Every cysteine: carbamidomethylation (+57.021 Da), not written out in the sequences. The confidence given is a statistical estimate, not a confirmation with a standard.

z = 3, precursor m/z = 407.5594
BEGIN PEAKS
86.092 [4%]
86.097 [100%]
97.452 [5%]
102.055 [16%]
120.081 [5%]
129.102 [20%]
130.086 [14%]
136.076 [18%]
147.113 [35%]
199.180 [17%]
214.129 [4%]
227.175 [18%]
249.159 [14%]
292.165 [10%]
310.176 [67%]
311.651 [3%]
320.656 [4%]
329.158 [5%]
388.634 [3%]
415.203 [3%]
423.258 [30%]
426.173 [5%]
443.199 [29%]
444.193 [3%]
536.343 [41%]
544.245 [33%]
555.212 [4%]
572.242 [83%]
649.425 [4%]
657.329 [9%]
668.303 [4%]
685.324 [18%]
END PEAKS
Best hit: GRDNELLIYK
Posterior probability: 99%
Competing matches: nothing close
Matched intensity: 93%; Precursor neutral mass: 1219.656 Da; Order not fixed by the main ion series: G1-R2
Ions assigned: 86.097 [Imm-L/I] | 102.055 [Imm-E] | 129.102 [y1-18] | 130.086 [y1-17] | 136.076 [Imm-Y] | 147.113 [y1] | 199.180 [int. LL-28] | 214.129 [b2] | 227.175 [int. LL] | 292.165 [y2-18] | 310.176 [y2] | 329.158 [b3] | 415.203 [a4] | 423.258 [y3] | 426.173 [b4-17] | 443.199 [b4] | 536.343 [y4] | 544.245 [a5] | 555.212 [b5-17] | 572.242 [b5] | 649.425 [y5] | 657.329 [a6] | 668.303 [b6-17] | 685.324 [b6]

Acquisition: Digested with trypsin. The mass spectrometer was Q Exactive Plus.